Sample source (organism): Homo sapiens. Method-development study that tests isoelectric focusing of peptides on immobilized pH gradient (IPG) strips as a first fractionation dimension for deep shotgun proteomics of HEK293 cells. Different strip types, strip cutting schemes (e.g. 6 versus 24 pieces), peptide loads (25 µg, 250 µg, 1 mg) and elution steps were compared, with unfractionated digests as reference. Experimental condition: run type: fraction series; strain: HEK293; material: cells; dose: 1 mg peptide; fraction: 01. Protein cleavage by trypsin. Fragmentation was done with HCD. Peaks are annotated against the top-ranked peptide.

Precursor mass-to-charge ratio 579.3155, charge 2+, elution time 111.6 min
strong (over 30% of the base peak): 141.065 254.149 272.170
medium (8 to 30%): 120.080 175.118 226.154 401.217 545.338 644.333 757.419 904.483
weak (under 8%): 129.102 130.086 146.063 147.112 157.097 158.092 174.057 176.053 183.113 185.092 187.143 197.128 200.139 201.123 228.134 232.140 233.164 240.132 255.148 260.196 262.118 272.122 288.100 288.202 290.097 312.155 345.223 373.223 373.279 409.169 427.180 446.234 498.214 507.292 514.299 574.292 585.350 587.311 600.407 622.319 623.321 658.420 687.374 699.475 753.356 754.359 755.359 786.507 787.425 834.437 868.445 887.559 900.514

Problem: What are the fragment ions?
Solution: 175.12 -> y1 +R, 272.17 -> y2 +P, 587.31 -> y5 +TVD, 644.33 -> y6 +G, 757.42 -> y7 +L, 904.48 -> y8 +F, 141.07 -> b1 +(+43.01)-P, 254.15 -> b2 +I, 401.22 -> b3 +F, 514.30 -> b4 +L, 158.09 -> y1-NH3, 868.45 -> b8-H2O, 226.15 -> a2, 373.22 -> a3, 183.11 -> internal-TV-H2O, 201.12 -> internal-TV, 312.16 -> internal-VDP, 120.08 -> immonium F

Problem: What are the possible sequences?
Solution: (+43.01)-PIFLGTVDPR, near certain, 99%

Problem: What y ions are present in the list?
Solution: y1, y2, y5, y6, y7 and y8.

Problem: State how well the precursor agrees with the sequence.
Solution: Theoretical m/z 579.3193; mass error -6.6 ppm.